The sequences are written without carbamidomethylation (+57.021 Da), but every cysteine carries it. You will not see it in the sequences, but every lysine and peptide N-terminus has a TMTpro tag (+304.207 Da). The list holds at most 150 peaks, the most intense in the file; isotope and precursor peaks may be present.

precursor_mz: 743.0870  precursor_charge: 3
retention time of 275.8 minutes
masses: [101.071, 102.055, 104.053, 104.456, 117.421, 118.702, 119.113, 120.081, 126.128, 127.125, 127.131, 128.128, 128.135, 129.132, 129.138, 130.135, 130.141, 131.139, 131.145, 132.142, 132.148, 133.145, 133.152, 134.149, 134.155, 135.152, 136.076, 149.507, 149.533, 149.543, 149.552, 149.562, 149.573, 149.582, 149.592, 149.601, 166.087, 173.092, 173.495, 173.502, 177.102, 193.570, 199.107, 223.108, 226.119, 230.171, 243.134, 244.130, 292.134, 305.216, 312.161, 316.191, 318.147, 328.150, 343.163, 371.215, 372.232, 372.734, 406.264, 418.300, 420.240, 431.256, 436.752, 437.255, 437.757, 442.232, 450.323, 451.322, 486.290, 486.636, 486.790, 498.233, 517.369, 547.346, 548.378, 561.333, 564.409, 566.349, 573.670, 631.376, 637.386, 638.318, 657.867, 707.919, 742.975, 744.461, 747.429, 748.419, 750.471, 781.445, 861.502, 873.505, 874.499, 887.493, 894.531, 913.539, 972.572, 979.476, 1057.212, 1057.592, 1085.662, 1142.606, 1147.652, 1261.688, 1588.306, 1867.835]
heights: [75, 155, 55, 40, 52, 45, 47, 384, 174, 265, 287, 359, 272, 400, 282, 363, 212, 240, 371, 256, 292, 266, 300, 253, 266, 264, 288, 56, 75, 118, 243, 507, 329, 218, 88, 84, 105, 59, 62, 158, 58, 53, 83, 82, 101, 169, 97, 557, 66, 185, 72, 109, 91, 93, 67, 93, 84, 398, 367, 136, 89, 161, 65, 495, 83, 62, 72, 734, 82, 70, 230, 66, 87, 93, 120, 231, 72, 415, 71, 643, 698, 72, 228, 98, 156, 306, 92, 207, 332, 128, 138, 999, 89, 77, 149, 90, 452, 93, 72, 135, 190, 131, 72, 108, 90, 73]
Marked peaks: 873.505 b_6; 451.322 y_1; 637.386 y_3; 631.376 b_4; 972.572 b_7; 566.349 y_2; 129.132 reporter; 131.145 reporter; 406.264 b_1; 130.135 reporter; 128.128 reporter; 750.471 y_4; 133.152 reporter; 132.148 reporter; 136.076 imm Y; 127.131 reporter; 129.138 reporter; 128.135 reporter; 133.145 reporter; 134.155 reporter; 127.125 reporter; 135.152 reporter; 132.142 reporter; 134.149 reporter; 131.139 reporter; 130.141 reporter; 1085.662 b_8; 305.216 whole tag; 126.128 reporter; 1142.606 y_7; 226.119 int PAG; 913.539 y_5; 343.163 int LND; 442.232 int VLND
Putative peptide: TPAGLQ[Deamidated]VLNDYLADK
Match confidence: 99%
Lower-ranked matches: none found
Mods: deamidation on Q6
Monoisotopic mass: 2226.2393 Da
Explained intensity: 53%
Bond coverage: 10 of 14
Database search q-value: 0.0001
Stretches of unproven order: P2-G4, L5-Q6, N9-D10

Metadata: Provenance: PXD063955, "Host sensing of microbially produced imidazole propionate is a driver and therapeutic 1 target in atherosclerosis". The sample analysed here came from Mus musculus. Cleaved with trypsin. Instrument and fragmentation method: Orbitrap Fusion, HCD.